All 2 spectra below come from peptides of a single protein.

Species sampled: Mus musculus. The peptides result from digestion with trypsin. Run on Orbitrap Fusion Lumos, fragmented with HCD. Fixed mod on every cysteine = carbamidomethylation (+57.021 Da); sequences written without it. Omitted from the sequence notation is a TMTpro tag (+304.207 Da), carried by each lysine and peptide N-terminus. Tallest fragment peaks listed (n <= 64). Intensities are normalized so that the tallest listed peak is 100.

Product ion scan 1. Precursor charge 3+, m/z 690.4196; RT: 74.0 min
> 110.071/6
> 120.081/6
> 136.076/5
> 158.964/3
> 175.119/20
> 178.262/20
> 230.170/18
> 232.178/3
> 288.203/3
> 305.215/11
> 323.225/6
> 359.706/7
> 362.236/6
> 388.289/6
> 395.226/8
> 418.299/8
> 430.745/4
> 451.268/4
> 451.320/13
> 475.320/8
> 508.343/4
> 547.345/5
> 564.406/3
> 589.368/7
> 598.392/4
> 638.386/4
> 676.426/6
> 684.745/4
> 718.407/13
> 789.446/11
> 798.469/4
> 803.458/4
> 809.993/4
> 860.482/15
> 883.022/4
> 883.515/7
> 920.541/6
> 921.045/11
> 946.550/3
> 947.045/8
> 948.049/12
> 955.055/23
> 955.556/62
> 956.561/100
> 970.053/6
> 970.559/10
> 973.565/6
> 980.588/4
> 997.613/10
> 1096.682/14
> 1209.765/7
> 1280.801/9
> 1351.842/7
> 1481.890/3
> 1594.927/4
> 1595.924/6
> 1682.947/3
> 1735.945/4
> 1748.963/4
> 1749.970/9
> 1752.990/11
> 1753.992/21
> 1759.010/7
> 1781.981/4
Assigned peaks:
b7-H2O	955.556
y1	175.119
b6	860.482
y6	1096.682
b4	718.407
cleaved tag	305.215
b5	789.446
y5	997.613
y8	1280.801
b2	475.320
y9	1351.842
b3	589.368
y7	1209.765
b1	362.236
b7	973.565
y9++	676.426
y11 iso1	1595.924
imm(Y)	136.076
y11	1594.927
prec-NH3+++	684.745
b10++	809.993
y3	451.268
y5-NH3	980.588
y2	288.203
Putative IDs: {"GLNEAAIVNKYLR": "99%"}

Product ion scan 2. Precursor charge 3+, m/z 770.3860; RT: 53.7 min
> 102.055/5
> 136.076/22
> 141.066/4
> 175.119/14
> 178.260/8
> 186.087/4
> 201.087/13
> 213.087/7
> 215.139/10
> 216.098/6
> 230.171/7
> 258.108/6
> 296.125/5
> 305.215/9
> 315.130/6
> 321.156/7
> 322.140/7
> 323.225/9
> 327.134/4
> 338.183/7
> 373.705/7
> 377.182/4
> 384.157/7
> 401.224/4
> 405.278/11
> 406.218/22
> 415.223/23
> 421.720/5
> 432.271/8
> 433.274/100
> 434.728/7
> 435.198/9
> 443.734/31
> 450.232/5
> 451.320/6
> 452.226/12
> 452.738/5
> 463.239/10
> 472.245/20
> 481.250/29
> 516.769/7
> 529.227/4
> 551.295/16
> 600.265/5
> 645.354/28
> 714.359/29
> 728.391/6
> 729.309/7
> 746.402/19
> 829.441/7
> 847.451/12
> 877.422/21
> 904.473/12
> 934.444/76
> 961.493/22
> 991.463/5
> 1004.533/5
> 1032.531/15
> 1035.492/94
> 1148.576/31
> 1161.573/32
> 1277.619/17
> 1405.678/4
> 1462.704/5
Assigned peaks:
b1	433.274
y8	1035.492
y7	934.444
b9	1161.573
y9	1148.576
y5	714.359
b3	645.354
internal AEIT	415.223
b7	961.493
imm(Y)	136.076
y6	877.422
b4	746.402
y10	1277.619
y4	551.295
b8	1032.531
y1	175.119
internal AE	201.087
b6	904.473
y3	452.226
b5	847.451
a1	405.278
internal IT	215.139
y3-NH3	435.198
cleaved tag	305.215
internal GYY	384.157
b5-H2O	829.441
internal TGY	322.140
y2	338.183
y2-NH3	321.156
internal PD	213.087
b4-H2O	728.391
internal TGG	216.098
internal GAE	258.108
internal GGAE	315.130
a8	1004.533
imm(E)	102.055
y13	1462.704
internal PDTTGG	529.227
internal YY	327.134
internal GGA	186.087
internal YVN	377.182
y12	1405.678
Putative IDs: {"QPDTTGGAEITGYYVNYR": "99%"}

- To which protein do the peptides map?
  Myomesin-1 (Myom1, Q62234).